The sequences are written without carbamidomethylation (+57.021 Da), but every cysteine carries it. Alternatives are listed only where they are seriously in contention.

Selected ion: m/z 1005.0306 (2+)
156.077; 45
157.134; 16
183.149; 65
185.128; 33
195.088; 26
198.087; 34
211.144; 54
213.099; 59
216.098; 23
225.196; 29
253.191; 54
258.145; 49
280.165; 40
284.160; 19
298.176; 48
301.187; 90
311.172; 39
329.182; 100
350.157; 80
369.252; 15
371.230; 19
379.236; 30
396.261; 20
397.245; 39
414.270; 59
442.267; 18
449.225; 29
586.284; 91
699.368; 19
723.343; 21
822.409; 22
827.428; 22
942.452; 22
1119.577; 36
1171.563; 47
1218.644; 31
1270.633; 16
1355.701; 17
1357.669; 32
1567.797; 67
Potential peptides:
* IASGLPLSVTQDQIHVHGH 99%
Mods: none; Molecular formula: C88H141N27O27; Precursor neutral mass: 2008.047 Da; Specificity: one end was not made by the enzyme; Order taken from the database: I1-A2, S3-G4, P6-L7, T10-Q11
What each peak is:
156.08: y1
157.13: a2
183.15: int LP-CO
185.13: b2
195.09: y2-H2O
198.09: int ASG-H2O
211.14: int LP
213.10: y2
216.10: int ASG
258.15: int SGL
280.17: int PLS-H2O
298.18: int PLS
301.19: a4
311.17: b4-H2O
329.18: b4
350.16: y3
397.25: int PLSV
414.27: a5
442.27: b5
449.23: y4
586.28: y5
699.37: y6
827.43: y7
942.45: y8
1171.56: y10
1270.63: y11
1357.67: y12
1567.80: y14

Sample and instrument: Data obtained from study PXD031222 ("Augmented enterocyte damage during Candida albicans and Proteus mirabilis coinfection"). Species in the dataset: Candida albicans and Proteus mirabilis HI4320. Sample details: strain: HI4320; medium: KBM cell culture medium; treatment: none (unconditioned medium); time: 5 h. Digestion was done with trypsin. Recorded on Q Exactive HF.